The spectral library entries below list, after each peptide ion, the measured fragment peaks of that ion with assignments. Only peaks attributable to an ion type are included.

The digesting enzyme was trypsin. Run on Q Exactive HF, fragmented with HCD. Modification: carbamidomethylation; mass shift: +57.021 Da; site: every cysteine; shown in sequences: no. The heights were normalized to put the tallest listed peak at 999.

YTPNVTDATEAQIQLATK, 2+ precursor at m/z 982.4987
101.071 46 imm. Q
129.102 126 y1-H2O
130.086 33 y1-NH3
136.075 142 imm. Y
147.112 73 y1
171.112 31 TP-CO internal
173.127 25 VT-CO internal
184.107 105 PN-CO internal
186.123 66 NV-CO internal
199.107 34 TP internal
200.102 31 AQ internal
201.122 43 VT internal
212.102 999 PN internal
214.119 55 NV internal
230.150 23 y2-H2O
237.122 137 a2
242.148 58 QI internal
247.107 25 b2-H2O
248.159 153 y2
265.117 66 b2
311.170 458 PNV internal
313.149 27 TPN internal
313.185 30 AQI internal
319.196 198 y3
370.207 24 QIQ internal
412.218 148 TPNV internal
430.190 34 NVTD internal
432.281 146 y4
527.243 162 PNVTD internal
542.325 29 y5-H2O
557.269 34 b5-H2O
560.338 137 y5
575.279 51 b5
598.278 41 PNVTDA internal
673.420 108 y6
801.476 70 y7
841.435 30 y16-H2O²⁺
841.932 75 y16-NH3²⁺
850.444 188 y16²⁺
872.519 148 y8
1001.565 132 y9
1102.607 197 y10
1173.645 172 y11
1288.673 163 y12
1371.706 22 y13-H2O
1372.693 29 y13-NH3
1389.721 347 y13
1488.775 76 y14
1602.807 32 y15
Assignment confidence: almost certain, 99%

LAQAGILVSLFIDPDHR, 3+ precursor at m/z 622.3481
101.071 404 imm. Q
110.071 98 imm. H
120.081 999 imm. F
157.133 348 a2
158.092 82 y1-NH3
175.119 395 y1
185.128 313 b2
312.178 537 y2
313.186 158 b3
524.256 398 y4
639.280 105 y5
752.367 94 y6
899.427 118 y7
1099.545 150 y9
1198.607 74 y10
Assignment confidence: almost certain, 99%

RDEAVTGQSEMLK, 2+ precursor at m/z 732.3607
101.071 107 imm. Q
101.107 57 imm. K
102.055 217 imm. E
104.053 377 imm. M
112.087 68 imm. R-NH3
129.102 962 y1-H2O
130.086 622 y1-NH3
147.112 999 y1
158.091 66 GQ-CO internal
159.076 40 TG internal
173.127 63 VT-CO internal
186.087 111 GQ internal
198.086 64 QS-H2O internal
199.070 109 SE-H2O internal
201.122 48 VT internal
216.097 44 QS internal
217.081 151 SE internal
242.186 104 y2-H2O
255.107 59 b2-NH3
260.195 449 y2
272.132 102 b2
287.133 114 TGQ internal
348.121 51 SEM internal
384.147 43 b3-NH3
391.235 236 y3
401.175 137 b3
429.207 78 b8²⁺
447.226 190 y8²⁺
463.719 210 b9-H2O²⁺
472.208 86 b4
472.723 147 b9²⁺
528.238 100 b10-H2O²⁺
543.286 86 a5
571.282 392 b5
607.312 104 y5
672.327 243 b6
723.352 75 precursor-H2O²⁺
723.846 157 precursor-NH3²⁺
729.354 83 b7
792.381 61 y7
829.407 64 a8
857.409 285 b8
893.427 78 y8
926.420 117 b9-H2O
944.437 164 b9
1045.490 184 a10
1055.458 41 b10-H2O
1056.446 78 b10-NH3
1073.479 808 b10
1176.531 211 a11
1204.523 435 b11
1289.612 239 y12-H2O
1317.605 188 b12
Assignment confidence: almost certain, 99%